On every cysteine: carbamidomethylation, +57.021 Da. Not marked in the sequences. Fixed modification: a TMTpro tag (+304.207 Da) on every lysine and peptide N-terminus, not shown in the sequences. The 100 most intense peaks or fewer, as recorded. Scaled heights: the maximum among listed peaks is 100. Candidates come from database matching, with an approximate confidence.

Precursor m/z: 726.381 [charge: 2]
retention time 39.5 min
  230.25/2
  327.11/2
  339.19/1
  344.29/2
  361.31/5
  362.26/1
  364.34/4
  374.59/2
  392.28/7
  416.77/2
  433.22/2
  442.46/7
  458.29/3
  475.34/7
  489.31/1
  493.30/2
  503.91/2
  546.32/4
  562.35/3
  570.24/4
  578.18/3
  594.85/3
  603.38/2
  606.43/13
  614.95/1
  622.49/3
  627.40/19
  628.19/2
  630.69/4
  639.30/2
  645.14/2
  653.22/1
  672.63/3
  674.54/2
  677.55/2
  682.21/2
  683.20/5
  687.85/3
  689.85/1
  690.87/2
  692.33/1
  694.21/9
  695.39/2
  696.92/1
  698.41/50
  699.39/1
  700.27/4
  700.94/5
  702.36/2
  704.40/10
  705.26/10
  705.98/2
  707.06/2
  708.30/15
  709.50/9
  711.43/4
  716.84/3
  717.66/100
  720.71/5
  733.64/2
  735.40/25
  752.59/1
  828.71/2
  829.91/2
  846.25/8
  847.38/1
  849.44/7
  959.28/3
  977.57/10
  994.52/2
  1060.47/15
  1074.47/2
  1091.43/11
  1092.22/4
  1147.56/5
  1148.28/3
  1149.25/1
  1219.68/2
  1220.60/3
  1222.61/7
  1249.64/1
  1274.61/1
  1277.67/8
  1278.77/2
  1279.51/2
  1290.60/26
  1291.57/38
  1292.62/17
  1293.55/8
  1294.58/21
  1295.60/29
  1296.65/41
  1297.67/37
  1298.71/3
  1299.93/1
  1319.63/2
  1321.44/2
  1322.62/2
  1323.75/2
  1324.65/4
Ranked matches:
#1 STLENQNWR (confidence 0.99)
Modified residues: only the fixed ones | Bonds covered: 8 of 8 | From protein: Condensin complex subunit 2 (NCAPH, Q15003) | Protein positions: 496-504 | Neutral mass: 1450.747 Da | Order taken from the database: none
Peak labels: 361.31 -> y2+; 1060.47 -> y8+; 392.28 -> b1+; 493.30 -> b2+; 606.43 -> b3+; 735.40 -> b4+; 849.44 -> b5+; 977.57 -> b6+; 1277.67 -> b8+; 344.29 -> y2-NH3+; 458.29 -> y3-NH3+; 700.27 -> y5-NH3+; 1074.47 -> b7-NH3+; 364.34 -> a1+; 717.66 -> precursor-H2O++; 362.26 -> y2+ iso1; 1278.77 -> b8+ iso1

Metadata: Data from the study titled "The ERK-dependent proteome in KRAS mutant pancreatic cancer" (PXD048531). Species: Homo sapiens. Sample conditions: material: cultured cells; health: pancreatic ductal adenocarcinoma (KRAS mutant); extract: total peptides (global proteome); multiplexed conditions: SCH772984 1 uM vs vehicle (DMSO), 1 h and 24 h; fraction: 15. Digestion was done with trypsin. The measurements used Orbitrap Fusion Lumos as the mass spectrometer and CID for fragmentation. Fragments were measured at unit resolution, so match them within 0.5 m/z.